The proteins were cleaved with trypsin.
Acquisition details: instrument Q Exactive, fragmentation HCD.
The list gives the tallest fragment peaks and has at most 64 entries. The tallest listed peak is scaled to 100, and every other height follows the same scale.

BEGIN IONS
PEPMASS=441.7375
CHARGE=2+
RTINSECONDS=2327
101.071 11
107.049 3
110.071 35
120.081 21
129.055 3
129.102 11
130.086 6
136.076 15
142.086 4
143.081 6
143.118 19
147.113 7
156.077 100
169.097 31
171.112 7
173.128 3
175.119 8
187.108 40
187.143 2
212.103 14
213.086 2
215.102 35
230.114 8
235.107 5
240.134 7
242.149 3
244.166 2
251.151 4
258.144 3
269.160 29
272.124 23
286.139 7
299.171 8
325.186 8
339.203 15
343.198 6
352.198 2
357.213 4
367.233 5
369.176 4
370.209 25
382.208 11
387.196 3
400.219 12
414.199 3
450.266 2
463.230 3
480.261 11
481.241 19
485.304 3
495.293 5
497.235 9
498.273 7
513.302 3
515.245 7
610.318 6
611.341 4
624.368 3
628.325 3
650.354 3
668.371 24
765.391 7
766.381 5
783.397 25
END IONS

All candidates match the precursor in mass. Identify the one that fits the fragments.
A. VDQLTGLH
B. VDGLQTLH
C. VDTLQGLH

VDGLQTLH, candidate B. In terms of matched b and y ions, the counts are 5 for A, 7 for B and 5 for C.

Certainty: confident
Identified fragments: 156.08 y1, 269.16 y2, 370.21 y3, 668.37 y6, 783.40 y7, 215.10 b2, 272.12 b3, 251.15 y2-H2O, 352.20 y3-H2O, 481.24 y4-NH3, 765.39 y7-H2O, 187.11 a2, 143.12 int. GL-CO, 171.11 int. GL, 212.10 int. QT-H2O, 230.11 int. QT, 242.15 int. LQ, 286.14 int. DGL, 299.17 int. GLQ, 325.19 int. LQT-H2O, 343.20 int. LQT, 400.22 int. GLQT, 414.20 int. DGLQ, 101.07 imm(Q), 110.07 imm(H)